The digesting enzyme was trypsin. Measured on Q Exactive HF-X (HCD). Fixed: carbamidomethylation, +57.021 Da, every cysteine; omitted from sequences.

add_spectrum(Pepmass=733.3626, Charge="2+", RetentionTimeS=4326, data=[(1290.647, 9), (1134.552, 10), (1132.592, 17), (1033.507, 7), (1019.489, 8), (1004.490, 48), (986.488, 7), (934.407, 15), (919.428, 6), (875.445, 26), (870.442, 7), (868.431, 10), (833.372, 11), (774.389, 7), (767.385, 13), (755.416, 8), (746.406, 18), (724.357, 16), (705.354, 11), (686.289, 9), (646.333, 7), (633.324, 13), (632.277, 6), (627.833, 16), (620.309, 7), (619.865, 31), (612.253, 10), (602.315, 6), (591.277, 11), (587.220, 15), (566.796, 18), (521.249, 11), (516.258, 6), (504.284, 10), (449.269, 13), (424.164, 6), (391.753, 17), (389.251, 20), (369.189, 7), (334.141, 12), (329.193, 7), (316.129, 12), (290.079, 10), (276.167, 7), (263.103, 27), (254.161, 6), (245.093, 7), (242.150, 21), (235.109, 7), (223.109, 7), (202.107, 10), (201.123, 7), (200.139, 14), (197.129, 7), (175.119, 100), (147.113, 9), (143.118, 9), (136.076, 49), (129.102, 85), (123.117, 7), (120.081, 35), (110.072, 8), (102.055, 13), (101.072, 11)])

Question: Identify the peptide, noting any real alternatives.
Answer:
1. (+27.99)-FSAKEELEDLTR - 90%

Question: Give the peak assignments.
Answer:
102.055 → imm(E)
120.081 → imm(F)
175.119 → y1+
200.139 → internal AK
235.109 → a2+
245.093 → b2-H2O+
263.103 → b2+
276.167 → y2+
316.129 → b3-H2O+
334.141 → b3+
389.251 → y3+
504.284 → y4+
566.796 → y9++
591.277 → b5+
602.315 → y10++
633.324 → y5+
724.357 → precursor-H2O++
746.406 → y6+
875.445 → y7+
986.488 → y8-H2O+
1004.490 → y8+
1132.592 → y9+
1290.647 → y11+

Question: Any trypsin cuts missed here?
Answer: n = 1; after K4.

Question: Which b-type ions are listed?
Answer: b2, b3 and b5.

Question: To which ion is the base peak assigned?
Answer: The signal at m/z 175.119 corresponds to y1+, namely the last residue (R), charge 1+.

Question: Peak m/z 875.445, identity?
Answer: The signal at m/z 875.445 corresponds to y7+, namely the last 7 residues (ELEDLTR), charge 1+.